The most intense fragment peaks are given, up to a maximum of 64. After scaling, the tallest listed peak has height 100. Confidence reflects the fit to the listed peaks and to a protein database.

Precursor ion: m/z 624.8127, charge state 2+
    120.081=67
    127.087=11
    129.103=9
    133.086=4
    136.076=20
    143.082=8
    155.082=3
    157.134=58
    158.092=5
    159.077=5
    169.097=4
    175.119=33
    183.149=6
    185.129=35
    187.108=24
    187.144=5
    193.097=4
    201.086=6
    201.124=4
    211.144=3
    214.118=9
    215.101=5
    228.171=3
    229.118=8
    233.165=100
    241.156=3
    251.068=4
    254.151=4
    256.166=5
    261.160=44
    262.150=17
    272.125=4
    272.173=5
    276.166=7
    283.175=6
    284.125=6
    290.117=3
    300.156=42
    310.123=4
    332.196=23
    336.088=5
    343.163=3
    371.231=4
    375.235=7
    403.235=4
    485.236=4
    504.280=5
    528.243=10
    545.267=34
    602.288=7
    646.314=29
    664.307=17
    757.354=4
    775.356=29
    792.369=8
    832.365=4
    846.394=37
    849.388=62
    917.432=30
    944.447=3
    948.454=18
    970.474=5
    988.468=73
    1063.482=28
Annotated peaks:
175.12,y_1
262.15,y_2
545.27,y_5
646.31,y_6
775.36,y_7
846.39,y_8
917.43,y_9
988.47,y_10
261.16,b_2
332.20,b_3
403.24,b_4
158.09,y_1-NH3
528.24,y_5-NH3
233.17,a_2
127.09,int(PG-CO)
143.08,int(AA)
155.08,int(PG)
157.13,int(IA-CO)
185.13,int(IA)
201.09,int(AE)
214.12,int(AAA)
256.17,int(IAA)
272.13,int(AAE)
284.13,int(PGE)
343.16,int(AAAE)
120.08,imm F
Proposed sequence: FIAAAETPGESR
P(correct): 99%
Close rivals: none in contention
Elemental formula: C54H85N15O19 | Precursor error: -3.0 ppm | Bond coverage: 8 of 11 | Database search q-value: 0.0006 | Protein: Spindle pole body component (PTSG_01023, F2TY62) | Position in protein: 113-124 | Measured neutral mass: 1247.611 Da

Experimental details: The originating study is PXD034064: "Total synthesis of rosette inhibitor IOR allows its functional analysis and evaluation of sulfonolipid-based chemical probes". Digest: trypsin.